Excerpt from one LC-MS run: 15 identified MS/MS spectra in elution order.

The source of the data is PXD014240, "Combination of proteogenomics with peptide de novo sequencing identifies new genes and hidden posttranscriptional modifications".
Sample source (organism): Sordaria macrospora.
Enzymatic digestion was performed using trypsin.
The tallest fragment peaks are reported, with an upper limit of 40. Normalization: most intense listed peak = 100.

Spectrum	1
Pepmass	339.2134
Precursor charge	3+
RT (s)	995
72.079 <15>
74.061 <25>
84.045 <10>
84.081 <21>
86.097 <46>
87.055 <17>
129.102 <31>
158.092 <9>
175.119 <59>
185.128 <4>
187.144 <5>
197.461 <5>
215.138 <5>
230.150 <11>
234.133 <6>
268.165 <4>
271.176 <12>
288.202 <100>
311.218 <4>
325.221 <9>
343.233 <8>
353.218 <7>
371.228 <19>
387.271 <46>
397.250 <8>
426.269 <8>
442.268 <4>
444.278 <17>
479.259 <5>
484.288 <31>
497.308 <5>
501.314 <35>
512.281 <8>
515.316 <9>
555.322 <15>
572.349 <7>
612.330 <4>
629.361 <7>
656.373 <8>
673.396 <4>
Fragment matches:
- 72.079: imm(V)
- 74.061: a1
- 84.081: imm(K-NH3)
- 86.097: imm(L/I)
- 87.055: imm(N)
- 158.092: y1-NH3
- 175.119: y1
- 187.144: int LT-CO
- 215.138: int LT
- 230.150: b2
- 271.176: y2-NH3
- 288.202: y2
- 325.221: b3-H2O
- 343.233: b3
- 387.271: y3
- 426.269: b4-H2O
- 444.278: b4
- 484.288: y4-NH3
- 497.308: b5-H2O
- 501.314: y4
- 515.316: b5
- 555.322: y5-NH3
- 572.349: y5
- 612.330: b6-NH3
- 629.361: b6
- 656.373: y6-NH3
- 673.396: y6
Best match: TKLTANVLR (prob. 0.98)
Share of listed intensity explained: 82% | Protein: 2-oxoglutarate reductase (SMACR_04507, A0A8S8ZX46) | Precursor neutral mass: 1014.618 Da

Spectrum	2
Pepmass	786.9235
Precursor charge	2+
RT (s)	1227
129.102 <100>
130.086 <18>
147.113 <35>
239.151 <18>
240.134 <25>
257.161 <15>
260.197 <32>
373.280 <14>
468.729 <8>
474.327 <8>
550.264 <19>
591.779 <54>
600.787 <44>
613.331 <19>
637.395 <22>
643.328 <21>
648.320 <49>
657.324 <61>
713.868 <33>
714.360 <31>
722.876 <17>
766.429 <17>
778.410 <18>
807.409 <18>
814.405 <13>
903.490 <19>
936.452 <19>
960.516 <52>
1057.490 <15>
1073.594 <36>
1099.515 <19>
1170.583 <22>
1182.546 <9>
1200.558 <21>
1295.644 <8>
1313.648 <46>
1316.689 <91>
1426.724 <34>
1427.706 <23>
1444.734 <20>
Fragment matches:
- 129.102: y1-H2O
- 130.086: y1-NH3
- 147.113: y1
- 239.151: b2-H2O
- 240.134: b2-NH3
- 257.161: b2
- 260.197: y2
- 373.280: y3
- 468.729: b9(2+)
- 474.327: y4
- 550.264: b10(2+)
- 591.779: b11-H2O(2+)
- 600.787: b11(2+)
- 613.331: b6
- 637.395: y5
- 648.320: b12-H2O(2+)
- 657.324: b12(2+)
- 713.868: b13(2+)
- 714.360: y13-NH3(2+)
- 722.876: y13(2+)
- 766.429: y6
- 778.410: parent-NH3(2+)
- 807.409: b8
- 903.490: y7
- 936.452: b9
- 960.516: y8
- 1073.594: y9
- 1099.515: b10
- 1182.546: b11-H2O
- 1200.558: b11
- 1295.644: b12-H2O
- 1313.648: b12
- 1316.689: y12
- 1426.724: b13
- 1427.706: y13-NH3
- 1444.734: y13
Best match: KQGGEIGHEYTLIK (prob. 0.99)
Share of listed intensity explained: 94% | Protein: Protein-serine/threonine kinase (SMACR_01802, A0A8S9A082) | Precursor neutral mass: 1571.832 Da

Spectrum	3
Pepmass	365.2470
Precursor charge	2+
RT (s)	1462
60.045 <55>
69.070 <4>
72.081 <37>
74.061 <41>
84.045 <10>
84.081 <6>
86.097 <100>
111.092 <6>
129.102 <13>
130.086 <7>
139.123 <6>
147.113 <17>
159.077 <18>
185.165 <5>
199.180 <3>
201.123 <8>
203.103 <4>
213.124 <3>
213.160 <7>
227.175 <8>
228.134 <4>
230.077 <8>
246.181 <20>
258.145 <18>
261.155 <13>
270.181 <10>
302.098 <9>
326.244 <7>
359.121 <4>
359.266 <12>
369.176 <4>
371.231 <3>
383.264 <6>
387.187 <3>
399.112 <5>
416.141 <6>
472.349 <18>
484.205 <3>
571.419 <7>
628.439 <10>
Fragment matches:
- 72.081: imm(V)
- 74.061: a1
- 84.081: imm(K-NH3)
- 86.097: imm(L/I)
- 129.102: y1-H2O
- 130.086: y1-NH3
- 147.113: y1
- 159.077: b2
- 185.165: int VI-CO
- 199.180: int II-CO
- 213.160: int VI
- 227.175: int II
- 246.181: y2
- 258.145: b3
- 270.181: int GVI
- 326.244: int VII
- 359.266: y3
- 371.231: b4
- 383.264: int GVII
- 472.349: y4
- 571.419: y5
- 628.439: y6
Best match: TGVIIVK (prob. 0.99)
Share of listed intensity explained: 71% | Protein: Profilin (SMACR_00958, A0A8S8ZRR2) | Precursor neutral mass: 728.479 Da

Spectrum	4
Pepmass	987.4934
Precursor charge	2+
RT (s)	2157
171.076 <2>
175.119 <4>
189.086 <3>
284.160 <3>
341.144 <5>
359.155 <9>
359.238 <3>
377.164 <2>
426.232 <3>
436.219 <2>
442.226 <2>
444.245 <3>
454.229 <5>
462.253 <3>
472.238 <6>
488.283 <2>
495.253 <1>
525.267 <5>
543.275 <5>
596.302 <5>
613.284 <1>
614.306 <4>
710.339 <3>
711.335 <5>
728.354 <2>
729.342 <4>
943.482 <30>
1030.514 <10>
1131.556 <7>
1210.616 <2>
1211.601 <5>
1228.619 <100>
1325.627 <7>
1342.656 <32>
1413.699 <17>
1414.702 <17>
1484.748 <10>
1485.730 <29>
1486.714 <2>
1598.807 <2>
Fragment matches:
- 171.076: b2-H2O
- 175.119: y1
- 189.086: b2
- 359.155: b4-H2O
- 359.238: y3
- 377.164: b4
- 472.238: b5-H2O
- 488.283: y4
- 543.275: b6-H2O
- 614.306: b7-H2O
- 728.354: b8-H2O
- 729.342: b8-NH3
- 943.482: y8
- 1030.514: y9
- 1131.556: y10
- 1210.616: y11-H2O
- 1211.601: y11-NH3
- 1228.619: y11
- 1325.627: y12-NH3
- 1342.656: y12
- 1413.699: y13
- 1414.702: y13 M+1
- 1484.748: y14
- 1486.714: b15
Best match: TSTSIAANPTSPQTEEAIR (prob. 0.99)
Share of listed intensity explained: 79% | Protein: Trafficking protein particle complex subunit 2 (SMACR_05285, A0A8S8ZI88) | Precursor neutral mass: 1972.972 Da

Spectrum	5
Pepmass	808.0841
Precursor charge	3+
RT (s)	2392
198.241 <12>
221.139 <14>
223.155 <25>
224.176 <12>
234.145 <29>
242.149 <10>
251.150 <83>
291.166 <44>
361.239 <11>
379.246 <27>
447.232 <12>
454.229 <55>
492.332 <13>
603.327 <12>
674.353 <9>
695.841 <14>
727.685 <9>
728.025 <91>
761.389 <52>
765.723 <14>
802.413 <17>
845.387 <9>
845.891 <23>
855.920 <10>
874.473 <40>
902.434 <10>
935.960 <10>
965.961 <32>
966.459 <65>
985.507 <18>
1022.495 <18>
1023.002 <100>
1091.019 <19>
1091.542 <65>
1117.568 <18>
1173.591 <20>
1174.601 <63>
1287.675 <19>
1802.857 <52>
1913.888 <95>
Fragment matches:
- 224.176: b2-H2O
- 234.145: y2
- 291.166: y3
- 361.239: b3-H2O
- 379.246: b3
- 454.229: y4
- 492.332: b4
- 727.685: y19(3+)
- 802.413: parent-NH3(3+)
- 845.387: y15(2+)
- 965.961: y17(2+)
- 966.459: y17(2+) M+1
- 1022.495: y18(2+)
- 1091.019: y19(2+)
- 1802.857: y16
- 1913.888: y17-NH3
Best match: KIHLQLANDEDRFTTSVYGSK (prob. 0.90)
Share of listed intensity explained: 41% | Protein: Glutamate decarboxylase (SMACR_12755, A0A8S8ZNC3) | Precursor neutral mass: 2421.230 Da
Apparently also in the isolation window: LSQIGNQISAGVTGGGR, 2+, precursor 807.93. Ions: y5 447.232, y8 674.353, y9 761.389, y10 874.473, y13 1173.591

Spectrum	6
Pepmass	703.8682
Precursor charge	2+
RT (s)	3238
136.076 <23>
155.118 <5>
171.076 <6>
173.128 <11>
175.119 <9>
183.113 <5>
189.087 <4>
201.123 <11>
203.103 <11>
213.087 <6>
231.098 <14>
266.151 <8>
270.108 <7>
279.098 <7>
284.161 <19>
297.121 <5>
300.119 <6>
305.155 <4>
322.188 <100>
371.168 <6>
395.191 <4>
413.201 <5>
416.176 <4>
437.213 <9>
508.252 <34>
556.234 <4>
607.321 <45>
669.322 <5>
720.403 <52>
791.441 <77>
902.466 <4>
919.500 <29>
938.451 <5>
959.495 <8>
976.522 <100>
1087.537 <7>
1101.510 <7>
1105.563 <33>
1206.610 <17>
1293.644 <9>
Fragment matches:
- 171.076: int ST-H2O
- 173.128: a2
- 175.119: y1
- 183.113: b2-H2O
- 189.087: int ST
- 201.123: b2
- 203.103: int TE-CO
- 213.087: int TE-H2O
- 231.098: int TE
- 284.161: b3-H2O
- 322.188: y2
- 413.201: b4-H2O
- 416.176: int TEGQ
- 437.213: y3
- 508.252: y4
- 607.321: y5
- 669.322: b7-H2O
- 720.403: y6
- 791.441: y7
- 902.466: y8-NH3
- 919.500: y8
- 959.495: y9-NH3
- 976.522: y9
- 1105.563: y10
- 1206.610: y11
- 1293.644: y12
Best match: LSTEGQALVADFR (prob. 0.99)
Share of listed intensity explained: 86% | Protein: DNA ligase (SMACR_00082, A0A8S8ZKB7) | Precursor neutral mass: 1405.722 Da

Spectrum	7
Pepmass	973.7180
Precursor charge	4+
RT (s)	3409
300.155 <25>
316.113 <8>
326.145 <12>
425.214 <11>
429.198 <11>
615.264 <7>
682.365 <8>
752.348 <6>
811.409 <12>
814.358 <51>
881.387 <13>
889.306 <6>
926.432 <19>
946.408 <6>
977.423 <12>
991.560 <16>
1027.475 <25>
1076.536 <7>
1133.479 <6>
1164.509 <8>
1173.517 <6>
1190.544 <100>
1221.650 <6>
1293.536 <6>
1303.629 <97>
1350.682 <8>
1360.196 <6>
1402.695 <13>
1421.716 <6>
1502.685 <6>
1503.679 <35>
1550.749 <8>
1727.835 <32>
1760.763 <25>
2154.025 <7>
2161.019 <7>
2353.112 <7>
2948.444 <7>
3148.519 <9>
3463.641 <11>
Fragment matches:
- 300.155: b3
- 316.113: int EAD
- 326.145: int PNN
- 425.214: int PNNV
- 429.198: b4
- 615.264: b6
- 682.365: y6
- 811.409: y7
- 926.432: y8
- 1027.475: y9
- 1173.517: y10-NH3
- 1190.544: y10
- 1303.629: y11
- 1350.682: y24-H2O(2+)
- 1402.695: y12
- 1727.835: y15
- 2154.025: y19
- 2948.444: y26
- 3148.519: y28
- 3463.641: y31
Best match: AEVEADEAETEPLRPTPITDPNNVIYTDENGVQHK (prob. 0.90)
Share of listed intensity explained: 64% | Protein: Uncharacterized protein (SMACR_10001, A0A8S8ZEX0) | Precursor neutral mass: 3890.843 Da

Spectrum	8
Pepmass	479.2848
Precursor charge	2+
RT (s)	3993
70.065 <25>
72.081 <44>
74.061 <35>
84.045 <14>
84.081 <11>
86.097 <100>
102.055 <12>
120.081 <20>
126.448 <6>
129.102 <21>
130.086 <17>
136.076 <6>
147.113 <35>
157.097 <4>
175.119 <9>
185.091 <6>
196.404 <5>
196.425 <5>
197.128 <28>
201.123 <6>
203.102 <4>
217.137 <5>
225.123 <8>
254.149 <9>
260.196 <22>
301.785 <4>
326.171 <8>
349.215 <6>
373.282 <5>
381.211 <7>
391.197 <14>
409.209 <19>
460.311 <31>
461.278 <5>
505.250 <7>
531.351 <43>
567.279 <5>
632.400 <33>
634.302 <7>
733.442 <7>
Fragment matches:
- 74.061: imm(T)
- 84.045: a1
- 84.081: imm(K-NH3)
- 86.097: imm(L/I)
- 129.102: y1-H2O
- 130.086: y1-NH3
- 147.113: y1
- 185.091: int TT-H2O
- 197.128: a2
- 201.123: int SL
- 203.102: int TT
- 225.123: b2
- 260.196: y2
- 326.171: b3
- 373.282: y3
- 409.209: b4-H2O
- 460.311: y4
- 531.351: y5
- 567.279: b6-H2O
- 632.400: y6
- 733.442: y7
Best match: [-17.0265]-QLTTASLLK (prob. 0.99)
Share of listed intensity explained: 70% | Precursor neutral mass: 956.555 Da

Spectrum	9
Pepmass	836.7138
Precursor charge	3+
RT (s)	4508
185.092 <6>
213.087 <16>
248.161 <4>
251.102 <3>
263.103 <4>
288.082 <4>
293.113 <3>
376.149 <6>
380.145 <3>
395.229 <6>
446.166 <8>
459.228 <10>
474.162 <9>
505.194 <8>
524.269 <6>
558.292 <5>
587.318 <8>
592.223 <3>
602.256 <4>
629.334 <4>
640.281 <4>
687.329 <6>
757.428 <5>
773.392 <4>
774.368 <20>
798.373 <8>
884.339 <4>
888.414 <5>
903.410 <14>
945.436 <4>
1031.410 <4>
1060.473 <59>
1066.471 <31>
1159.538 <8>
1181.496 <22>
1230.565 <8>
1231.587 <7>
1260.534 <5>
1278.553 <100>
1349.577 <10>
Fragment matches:
- 185.092: int PD-CO
- 213.087: int PD
- 248.161: y2
- 251.102: int SY
- 263.103: int FD
- 288.082: b3
- 293.113: b5-NH3(2+)
- 376.149: int PDY
- 380.145: int YES
- 395.229: y3
- 446.166: a4
- 474.162: b4
- 505.194: int PDYE
- 524.269: y4
- 558.292: int PVFDV
- 592.223: int PDYES
- 602.256: b5
- 687.329: y5
- 774.368: y6
- 798.373: b7
- 903.410: y7
- 945.436: b8
- 1060.473: b9
- 1066.471: y8
- 1159.538: b10
- 1181.496: y9
- 1230.565: b11
- 1260.534: y10-H2O
- 1278.553: y10
- 1349.577: y11
Best match: GDDWKPVFDVAPDYESYEFTK (prob. 0.99)
Share of listed intensity explained: 88% | Protein: Uncharacterized protein (SMACR_02671, A0A8S9A356) | Precursor neutral mass: 2507.120 Da

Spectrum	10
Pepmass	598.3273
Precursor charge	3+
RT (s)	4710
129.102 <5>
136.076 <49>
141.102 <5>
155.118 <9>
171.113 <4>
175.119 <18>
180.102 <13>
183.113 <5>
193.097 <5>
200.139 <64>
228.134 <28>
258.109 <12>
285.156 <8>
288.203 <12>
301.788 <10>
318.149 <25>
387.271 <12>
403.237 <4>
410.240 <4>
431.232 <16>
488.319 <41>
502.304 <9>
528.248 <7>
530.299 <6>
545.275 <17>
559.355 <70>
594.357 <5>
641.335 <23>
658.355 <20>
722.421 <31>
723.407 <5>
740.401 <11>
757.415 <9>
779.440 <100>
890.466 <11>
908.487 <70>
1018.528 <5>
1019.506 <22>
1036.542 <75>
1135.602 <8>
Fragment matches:
- 136.076: imm(Y)
- 171.113: int IG
- 175.119: y1
- 200.139: a2
- 228.134: b2
- 258.109: int QE
- 285.156: b3
- 288.203: y2
- 318.149: int GLM[+15.9949]
- 387.271: y3
- 431.232: int IGLM[+15.9949]
- 488.319: y4
- 528.248: b5-NH3
- 545.275: b5
- 559.355: y5
- 594.357: b6-CH4SO
- 641.335: b6-NH3
- 658.355: b6
- 722.421: y6
- 740.401: b7-NH3
- 779.440: y7
- 890.466: y8-H2O
- 908.487: y8
- 1018.528: y9-H2O
- 1019.506: y9-NH3
- 1036.542: y9
- 1135.602: y10
Best match: NIGLM[+15.9949]LVQEGYATVIR (prob. 0.99)
Share of listed intensity explained: 90% | Protein: Probable endonuclease LCL3 (SMACR_05033, A0A8S9A2R0) | Precursor neutral mass: 1791.960 Da

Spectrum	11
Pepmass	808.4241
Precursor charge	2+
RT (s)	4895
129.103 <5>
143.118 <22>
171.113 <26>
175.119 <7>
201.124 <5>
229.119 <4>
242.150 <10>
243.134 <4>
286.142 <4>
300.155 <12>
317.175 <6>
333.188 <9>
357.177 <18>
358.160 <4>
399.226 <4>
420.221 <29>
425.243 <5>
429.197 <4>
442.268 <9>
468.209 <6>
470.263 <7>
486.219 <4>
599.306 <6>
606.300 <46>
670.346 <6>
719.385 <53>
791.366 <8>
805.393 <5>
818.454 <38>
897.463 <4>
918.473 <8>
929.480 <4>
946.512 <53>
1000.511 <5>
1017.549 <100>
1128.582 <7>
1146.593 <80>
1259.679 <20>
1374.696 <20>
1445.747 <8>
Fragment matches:
- 143.118: a2
- 171.113: b2
- 175.119: y1
- 201.124: int DL-CO
- 229.119: int DL
- 242.150: b3
- 243.134: int LE
- 300.155: int LAD
- 333.188: y3
- 357.177: b4
- 358.160: int DLE
- 420.221: y4
- 429.197: int ADLE
- 442.268: a5
- 470.263: b5
- 599.306: b6
- 606.300: y5
- 670.346: b7
- 719.385: y6
- 818.454: y7
- 897.463: b9
- 929.480: y8-NH3
- 946.512: y8
- 1017.549: y9
- 1128.582: y10-H2O
- 1146.593: y10
- 1259.679: y11
- 1374.696: y12
- 1445.747: y13
Best match: GLADLEAQVLWSSAR (prob. 0.99)
Share of listed intensity explained: 91% | Protein: Amidase domain-containing protein (SMACR_06652, A0A8S8ZT50) | Precursor neutral mass: 1614.834 Da

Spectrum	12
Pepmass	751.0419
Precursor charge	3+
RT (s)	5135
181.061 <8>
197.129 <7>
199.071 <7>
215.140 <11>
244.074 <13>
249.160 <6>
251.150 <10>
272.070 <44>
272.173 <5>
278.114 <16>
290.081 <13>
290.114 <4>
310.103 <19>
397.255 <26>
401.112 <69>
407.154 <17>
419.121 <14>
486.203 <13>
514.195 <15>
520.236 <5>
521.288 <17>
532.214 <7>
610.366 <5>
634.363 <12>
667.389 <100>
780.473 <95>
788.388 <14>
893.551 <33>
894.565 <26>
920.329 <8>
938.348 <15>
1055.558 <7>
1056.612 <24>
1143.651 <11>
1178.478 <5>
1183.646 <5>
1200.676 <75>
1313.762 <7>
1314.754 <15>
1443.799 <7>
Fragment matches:
- 251.150: int HL
- 272.070: b2-H2O
- 278.114: int YN
- 290.081: b2
- 397.255: y3
- 401.112: b3-H2O
- 407.154: int YNE
- 419.121: b3
- 514.195: b4-H2O
- 520.236: int EIYN
- 532.214: b4
- 610.366: y5
- 667.389: y6
- 780.473: y7
- 893.551: y8
- 920.329: b7-H2O
- 938.348: b7
- 1056.612: y9
- 1143.651: y10
- 1178.478: b10-NH3
- 1183.646: y11-NH3
- 1200.676: y11
- 1313.762: y12
Best match: EC[+57.0215]EIYNELGSYILGNVHLK (prob. 0.99)
Share of listed intensity explained: 76% | Protein: Uncharacterized protein (SMACR_09361, A0A8S8ZBH2) | Precursor neutral mass: 2250.104 Da

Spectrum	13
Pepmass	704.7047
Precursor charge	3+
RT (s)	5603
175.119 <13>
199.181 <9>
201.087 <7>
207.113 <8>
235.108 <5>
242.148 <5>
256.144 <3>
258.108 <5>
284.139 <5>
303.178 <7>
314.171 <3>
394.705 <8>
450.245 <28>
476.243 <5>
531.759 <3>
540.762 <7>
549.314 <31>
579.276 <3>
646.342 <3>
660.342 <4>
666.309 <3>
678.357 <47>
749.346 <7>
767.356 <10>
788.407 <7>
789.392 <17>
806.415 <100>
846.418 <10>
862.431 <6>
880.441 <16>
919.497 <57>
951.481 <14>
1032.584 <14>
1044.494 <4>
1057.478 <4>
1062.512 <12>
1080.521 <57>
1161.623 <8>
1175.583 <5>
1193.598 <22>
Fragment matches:
- 175.119: y1
- 201.087: int AE
- 207.113: a2
- 235.108: b2
- 242.148: int IQ
- 258.108: int QE
- 303.178: y2
- 314.171: int IAE
- 394.705: y6-H2O(2+)
- 450.245: y3
- 476.243: b9(2+)
- 531.759: b10-H2O(2+)
- 540.762: b10(2+)
- 549.314: y4
- 579.276: b5
- 660.342: y5-H2O
- 666.309: b6
- 678.357: y5
- 749.346: b7-H2O
- 767.356: b7
- 788.407: y6-H2O
- 789.392: y6-NH3
- 806.415: y6
- 862.431: b8-H2O
- 880.441: b8
- 919.497: y7
- 951.481: b9
- 1032.584: y8
- 1062.512: b10-H2O
- 1080.521: b10
- 1161.623: y9
- 1175.583: b11-H2O
- 1193.598: b11
Best match: AYSKESTIAEIIQEVFQR (prob. 0.99)
Share of listed intensity explained: 94% | Protein: Glycogen debranching enzyme (SMACR_01428, A0A8S8ZXT7) | Precursor neutral mass: 2111.092 Da

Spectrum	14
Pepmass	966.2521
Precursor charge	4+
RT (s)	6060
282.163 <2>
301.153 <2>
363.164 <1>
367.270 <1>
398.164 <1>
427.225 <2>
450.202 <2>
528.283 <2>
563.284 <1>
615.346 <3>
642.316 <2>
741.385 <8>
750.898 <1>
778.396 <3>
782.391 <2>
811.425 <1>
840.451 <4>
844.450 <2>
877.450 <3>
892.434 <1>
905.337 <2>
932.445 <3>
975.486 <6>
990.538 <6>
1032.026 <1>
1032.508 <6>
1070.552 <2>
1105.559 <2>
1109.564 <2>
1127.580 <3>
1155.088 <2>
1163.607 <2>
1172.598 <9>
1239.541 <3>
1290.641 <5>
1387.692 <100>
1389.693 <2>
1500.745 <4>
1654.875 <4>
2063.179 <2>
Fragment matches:
- 363.164: int TNF
- 398.164: int PGGAD
- 427.225: b5
- 528.283: b6
- 642.316: b7
- 741.385: b8
- 750.898: y15(2+)
- 840.451: b9
- 877.450: y8
- 975.486: y19(2+)
- 990.538: y9
- 1032.026: y20(2+)
- 1070.552: b11
- 1105.559: y10
- 1109.564: b12-H2O
- 1127.580: b12
- 1163.607: y23-H2O(2+)
- 1172.598: y23(2+)
- 1290.641: y13
- 1387.692: y14
- 1500.745: b15-H2O
Best match: AAQGVTNVVTEGIDYPALLSTNFLPGGADLGGISEMKR (prob. 0.90)
Share of listed intensity explained: 79% | Protein: cutinase (SMACR_04107, A0A8S8ZK85) | Precursor neutral mass: 3860.979 Da

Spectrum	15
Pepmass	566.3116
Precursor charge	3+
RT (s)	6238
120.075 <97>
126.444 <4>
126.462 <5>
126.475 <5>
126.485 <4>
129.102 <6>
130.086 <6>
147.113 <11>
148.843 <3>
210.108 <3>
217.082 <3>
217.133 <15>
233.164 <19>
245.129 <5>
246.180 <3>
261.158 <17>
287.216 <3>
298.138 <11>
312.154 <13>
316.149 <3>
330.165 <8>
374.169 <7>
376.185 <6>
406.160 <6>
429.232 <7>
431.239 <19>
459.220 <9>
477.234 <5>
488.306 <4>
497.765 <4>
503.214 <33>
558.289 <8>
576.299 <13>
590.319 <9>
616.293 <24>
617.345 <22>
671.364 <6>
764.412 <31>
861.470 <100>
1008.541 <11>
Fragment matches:
- 129.102: y1-H2O
- 130.086: y1-NH3
- 147.113: y1
- 217.082: int DT
- 217.133: int FP-CO
- 233.164: a2
- 245.129: int FP
- 246.180: y2
- 261.158: b2
- 298.138: int DTV-H2O
- 312.154: int IDT-H2O
- 316.149: int DTV
- 330.165: int IDT
- 374.169: int PFE
- 376.185: int FID
- 406.160: int FEE
- 429.232: int IDTV
- 431.239: y7(2+)
- 477.234: int FIDT
- 488.306: y4
- 503.214: int PFEE
- 590.319: b5
- 616.293: int PFEEI
- 617.345: y5
- 671.364: b6-H2O
- 764.412: y6
- 861.470: y7
- 1008.541: y8
Best match: IFIDTVFPFEEIVK (prob. 0.99)
Share of listed intensity explained: 72% | Protein: Enoyl reductase (ER) domain-containing protein (SMACR_06578, A0A8S8ZW39) | Precursor neutral mass: 1695.913 Da